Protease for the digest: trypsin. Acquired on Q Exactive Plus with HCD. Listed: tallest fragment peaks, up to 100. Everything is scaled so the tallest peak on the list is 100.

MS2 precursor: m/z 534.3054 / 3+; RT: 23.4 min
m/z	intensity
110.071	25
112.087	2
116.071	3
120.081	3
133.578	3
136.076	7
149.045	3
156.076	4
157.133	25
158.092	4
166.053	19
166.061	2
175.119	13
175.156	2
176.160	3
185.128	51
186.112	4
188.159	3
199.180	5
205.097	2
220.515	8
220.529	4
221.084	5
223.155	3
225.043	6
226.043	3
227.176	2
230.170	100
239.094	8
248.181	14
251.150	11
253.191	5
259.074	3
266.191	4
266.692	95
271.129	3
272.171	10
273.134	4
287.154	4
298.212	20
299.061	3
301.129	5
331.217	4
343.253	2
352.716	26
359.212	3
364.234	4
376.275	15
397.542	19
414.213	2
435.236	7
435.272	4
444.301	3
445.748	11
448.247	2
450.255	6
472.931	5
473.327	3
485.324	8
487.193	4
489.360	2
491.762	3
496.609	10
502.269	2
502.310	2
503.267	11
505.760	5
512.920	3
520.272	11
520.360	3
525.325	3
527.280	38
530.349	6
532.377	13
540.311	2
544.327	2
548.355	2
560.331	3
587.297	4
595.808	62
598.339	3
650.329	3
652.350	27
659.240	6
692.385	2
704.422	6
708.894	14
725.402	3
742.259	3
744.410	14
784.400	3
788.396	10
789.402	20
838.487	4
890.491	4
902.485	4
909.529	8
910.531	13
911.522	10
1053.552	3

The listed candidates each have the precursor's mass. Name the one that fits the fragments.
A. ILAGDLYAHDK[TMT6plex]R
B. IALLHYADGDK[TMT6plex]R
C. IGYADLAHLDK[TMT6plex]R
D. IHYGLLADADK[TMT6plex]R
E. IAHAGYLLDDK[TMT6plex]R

B.

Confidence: almost certain
Fragment matches: 230.170 intact tag; 266.692 y_2^2; 595.808 y_8^2; 185.128 b_2; 527.280 y_7^2; 652.350 y_9^2; 352.716 y_4^2; 110.071 H immonium; 157.133 a_2; 298.212 b_3; 708.894 y_10^2; 744.410 y_11^2; 175.119 y_1; 532.377 y_2; 445.748 y_6^2; 251.150 internal LH; 496.609 y_11^3; 136.076 Y immonium; 435.236 y_9^3; 530.349 b_5-H2O; 704.422 y_4; 301.129 internal HY; 199.180 internal LL-CO; 472.931 y_10^3; 487.193 internal HYAD; 364.234 internal LLH; 435.272 internal ALLH; 158.092 y_1-NH3; 890.491 y_6; 273.134 internal HY-CO; 587.297 y_8-NH3^2; 1053.552 y_7; 223.155 internal LH-CO; 520.360 a_5; 112.087 R-NH3 immonium; 227.176 internal LL; 548.355 b_5; 414.213 internal LHY